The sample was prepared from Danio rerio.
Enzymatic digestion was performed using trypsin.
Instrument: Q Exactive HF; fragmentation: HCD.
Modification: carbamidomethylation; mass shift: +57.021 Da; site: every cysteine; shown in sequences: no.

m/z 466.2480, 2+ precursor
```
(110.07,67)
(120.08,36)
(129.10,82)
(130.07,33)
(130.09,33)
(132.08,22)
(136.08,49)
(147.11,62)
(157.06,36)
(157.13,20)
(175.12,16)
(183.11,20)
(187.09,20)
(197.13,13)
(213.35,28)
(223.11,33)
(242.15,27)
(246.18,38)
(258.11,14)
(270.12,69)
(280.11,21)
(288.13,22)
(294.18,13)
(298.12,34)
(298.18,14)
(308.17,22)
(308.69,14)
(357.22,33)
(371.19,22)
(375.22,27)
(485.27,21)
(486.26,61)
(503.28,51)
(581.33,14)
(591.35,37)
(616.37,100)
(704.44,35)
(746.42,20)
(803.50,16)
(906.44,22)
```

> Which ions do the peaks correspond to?
129.10 = y1-H2O | 130.09 = y1-NH3 | 147.11 = y1 | 246.18 = y2 | 288.13 = a2 | 298.12 = b2-H2O | 308.69 = y5^2+ | 357.22 = y3-H2O | 371.19 = int. LQE | 375.22 = y3 | 485.27 = y4-H2O | 486.26 = y4-NH3 | 503.28 = y4 | 616.37 = y5

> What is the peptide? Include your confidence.
EWLQEVK
Chance of being right: 0.99

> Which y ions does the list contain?
y1, y2, y3, y4 and y5.